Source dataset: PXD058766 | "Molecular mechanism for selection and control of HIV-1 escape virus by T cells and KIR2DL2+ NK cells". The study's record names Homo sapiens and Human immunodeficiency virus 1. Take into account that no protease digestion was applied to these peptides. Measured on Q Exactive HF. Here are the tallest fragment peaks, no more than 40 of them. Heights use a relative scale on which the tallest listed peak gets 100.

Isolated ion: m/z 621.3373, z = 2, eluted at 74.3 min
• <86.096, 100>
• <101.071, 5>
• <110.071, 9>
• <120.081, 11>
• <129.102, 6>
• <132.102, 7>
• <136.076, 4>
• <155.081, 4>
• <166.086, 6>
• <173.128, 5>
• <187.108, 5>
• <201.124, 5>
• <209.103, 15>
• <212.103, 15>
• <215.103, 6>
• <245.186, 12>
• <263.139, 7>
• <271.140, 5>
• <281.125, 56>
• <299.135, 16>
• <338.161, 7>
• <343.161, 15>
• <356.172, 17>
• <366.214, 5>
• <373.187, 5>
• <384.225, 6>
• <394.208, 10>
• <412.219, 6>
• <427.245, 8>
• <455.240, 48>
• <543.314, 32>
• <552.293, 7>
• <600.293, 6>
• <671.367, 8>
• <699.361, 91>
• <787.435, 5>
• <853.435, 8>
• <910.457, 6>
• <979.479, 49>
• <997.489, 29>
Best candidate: HAFVPFPGGSIL [confident]
Modified residues: none
Chemical formula: C61H88N14O14
Intensity explained: 78%
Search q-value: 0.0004
Species: Homo sapiens
Order taken from the database: H1-A2, P7-G8
Matched peaks:
- immonium L/I, 86.096
- immonium H, 110.071
- immonium F, 120.081
- y1+, 132.102
- internal PG, 155.081
- internal SI-CO, 173.128
- internal SI, 201.124
- b2+, 209.103
- internal PGG, 212.103
- y2+, 245.186
- internal PGGS, 299.135
- b3-H2O+, 338.161
- b3+, 356.172
- internal PGGSI, 412.219
- a4+, 427.245
- b4+, 455.240
- y6+, 543.314
- b5+, 552.293
- a6+, 671.367
- b6+, 699.361
- y8+, 787.435
- b8+, 853.435
- b9+, 910.457
- b10-H2O+, 979.479
- b10+, 997.489